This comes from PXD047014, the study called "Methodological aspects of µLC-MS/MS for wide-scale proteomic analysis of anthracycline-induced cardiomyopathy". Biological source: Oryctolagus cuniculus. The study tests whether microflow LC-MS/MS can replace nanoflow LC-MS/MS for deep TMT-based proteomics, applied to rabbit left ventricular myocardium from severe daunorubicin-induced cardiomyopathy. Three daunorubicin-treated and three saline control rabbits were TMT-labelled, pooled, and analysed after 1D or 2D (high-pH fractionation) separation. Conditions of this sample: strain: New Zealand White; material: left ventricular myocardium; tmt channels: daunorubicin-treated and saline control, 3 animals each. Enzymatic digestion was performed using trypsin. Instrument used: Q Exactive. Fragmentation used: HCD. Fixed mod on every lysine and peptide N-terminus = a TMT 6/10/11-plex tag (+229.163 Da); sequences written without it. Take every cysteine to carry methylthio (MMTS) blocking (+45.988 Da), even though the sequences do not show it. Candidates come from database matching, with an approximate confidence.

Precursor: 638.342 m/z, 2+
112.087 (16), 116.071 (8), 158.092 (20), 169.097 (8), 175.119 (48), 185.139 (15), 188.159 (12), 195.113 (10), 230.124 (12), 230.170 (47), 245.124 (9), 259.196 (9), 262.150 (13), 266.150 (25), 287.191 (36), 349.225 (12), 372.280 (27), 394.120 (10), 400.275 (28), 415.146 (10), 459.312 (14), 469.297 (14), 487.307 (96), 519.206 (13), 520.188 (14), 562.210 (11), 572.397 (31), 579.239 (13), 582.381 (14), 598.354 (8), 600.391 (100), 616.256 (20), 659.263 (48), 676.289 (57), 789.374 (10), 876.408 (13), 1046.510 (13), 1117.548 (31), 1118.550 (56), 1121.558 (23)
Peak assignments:
175.119: y(1)
262.150: y(2)
579.239: y(5)
676.289: y(6)
789.374: y(7)
876.408: y(8)
287.191: b(1)
400.275: b(2)
487.307: b(3)
600.391: b(4)
158.092: y(1)-NH3
245.124: y(2)-NH3
394.120: y(3)-NH3
562.210: y(5)-NH3
659.263: y(6)-NH3
469.297: b(3)-H2O
582.381: b(4)-H2O
259.196: a(1)
372.280: a(2)
459.312: a(3)
572.397: a(4)
169.097: int. PA
195.113: int. PP
266.150: int. PPA
415.146: int. PPAC
112.087: imm. R-NH3
230.170: whole tag
Sequence: GLSLPPACSR, probability 0.99
Modifications: only the fixed ones
Formula: C51[13C]4H95N14[15N]O15S2
Theoretical neutral mass: 1274.6678 Da
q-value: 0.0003
From protein: Creatine kinase S-type, mitochondrial (CKMT2, O77814)
Protein positions: 173-182
Neutral mass: 1274.669 Da